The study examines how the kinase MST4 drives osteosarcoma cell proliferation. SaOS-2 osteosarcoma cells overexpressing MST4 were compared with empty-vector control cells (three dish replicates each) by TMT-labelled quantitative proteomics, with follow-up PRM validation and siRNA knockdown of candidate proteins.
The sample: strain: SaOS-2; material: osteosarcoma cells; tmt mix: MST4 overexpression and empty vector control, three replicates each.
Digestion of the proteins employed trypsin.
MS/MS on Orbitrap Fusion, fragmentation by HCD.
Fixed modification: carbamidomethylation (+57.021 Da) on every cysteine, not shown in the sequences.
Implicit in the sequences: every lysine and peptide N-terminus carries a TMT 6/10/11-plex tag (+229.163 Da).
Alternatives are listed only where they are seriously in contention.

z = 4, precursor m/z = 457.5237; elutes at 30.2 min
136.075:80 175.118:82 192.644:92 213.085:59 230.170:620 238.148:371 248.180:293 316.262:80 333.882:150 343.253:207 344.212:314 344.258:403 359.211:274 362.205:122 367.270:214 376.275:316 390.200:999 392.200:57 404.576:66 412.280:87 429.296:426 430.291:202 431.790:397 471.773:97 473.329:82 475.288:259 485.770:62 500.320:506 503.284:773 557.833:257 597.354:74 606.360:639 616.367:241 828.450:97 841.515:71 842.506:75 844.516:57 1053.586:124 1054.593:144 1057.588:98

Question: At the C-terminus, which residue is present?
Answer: Lysine (K).

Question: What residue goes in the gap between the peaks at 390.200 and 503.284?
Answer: Between the peaks lies a gap of 113.084, matching leucine or isoleucine (L/I), for which the residue mass is 113.084.

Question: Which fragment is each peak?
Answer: 376.28 y1 +K | 367.27 y2²⁺ +K | 431.79 y3²⁺ +E | 500.32 y4²⁺ +H | 333.88 y4³⁺ | 557.83 y5²⁺ +N[+0.9840] | 606.36 y6²⁺ +P | 404.58 y6³⁺ | 390.20 b1 +C | 503.28 b2 +I | 616.37 b3 +I | 828.45 b5 +PN[+0.9840] | 597.35 y6-H2O²⁺ | 362.21 a1 | 475.29 a2 | 213.09 internal-PN[+0.9840] | 230.17 intact tag

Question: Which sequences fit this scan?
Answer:
#1 CIIPN[+0.9840]HEKK (99%)

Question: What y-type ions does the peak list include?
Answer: y1, y2, y3, y4, y5 and y6.

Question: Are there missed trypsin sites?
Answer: missed=1; after K8.

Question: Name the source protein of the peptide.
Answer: Myosin-9 (MYH9, P35579), residues 671 to 679.